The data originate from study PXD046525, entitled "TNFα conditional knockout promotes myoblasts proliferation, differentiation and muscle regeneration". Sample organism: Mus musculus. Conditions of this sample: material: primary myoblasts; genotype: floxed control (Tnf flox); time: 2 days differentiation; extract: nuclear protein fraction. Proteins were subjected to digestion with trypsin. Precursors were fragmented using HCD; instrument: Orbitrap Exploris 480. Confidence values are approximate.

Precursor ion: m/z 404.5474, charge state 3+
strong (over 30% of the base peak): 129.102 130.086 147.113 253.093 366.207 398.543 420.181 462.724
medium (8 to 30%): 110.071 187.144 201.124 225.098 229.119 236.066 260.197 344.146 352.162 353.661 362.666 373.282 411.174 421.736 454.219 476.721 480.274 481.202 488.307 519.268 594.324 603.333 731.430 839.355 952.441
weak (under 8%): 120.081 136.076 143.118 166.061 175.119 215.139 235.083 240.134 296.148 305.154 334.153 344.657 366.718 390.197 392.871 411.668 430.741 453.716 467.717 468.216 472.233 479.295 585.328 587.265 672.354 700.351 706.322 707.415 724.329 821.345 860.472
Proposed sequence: DHVEKDDIIK
Confidence in the match: secure, 99%
Alternatives: nothing close
Modifications: none
Formula: C52H86N14O19
Error: +0.8 ppm
Intensity explained: 80%
Bond coverage: 9 of 9
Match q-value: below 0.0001
Species: Mus musculus
Stretches of unproven order: none
Peak identities: {"110.071": "immonium H", "129.102": "y1-H2O", "130.086": "y1-NH3", "147.113": "y1", "187.144": "y3++", "201.124": "internal-VE-CO", "225.098": "a2", "229.119": "internal-VE", "235.083": "b2-H2O", "253.093": "b2", "260.197": "y2", "296.148": "b5-H2O++", "305.154": "b5++", "334.153": "b3-H2O", "344.146": "internal-DDI", "352.162": "b3", "353.661": "b6-H2O++", "362.666": "b6++", "366.207": "y9+++", "373.282": "y3", "398.543": "prec-H2O+++", "411.174": "b7-H2O++", "411.668": "b7-NH3++", "420.181": "b7++", "421.736": "y7-H2O++", "430.741": "y7++", "467.717": "b8-H2O++", "476.721": "b8++", "480.274": "y8++", "481.202": "b4", "488.307": "y4", "585.328": "y5-H2O", "603.333": "y5", "706.322": "b6-H2O", "724.329": "b6", "731.430": "y6", "821.345": "b7-H2O", "839.355": "b7", "860.472": "y7", "952.441": "b8"}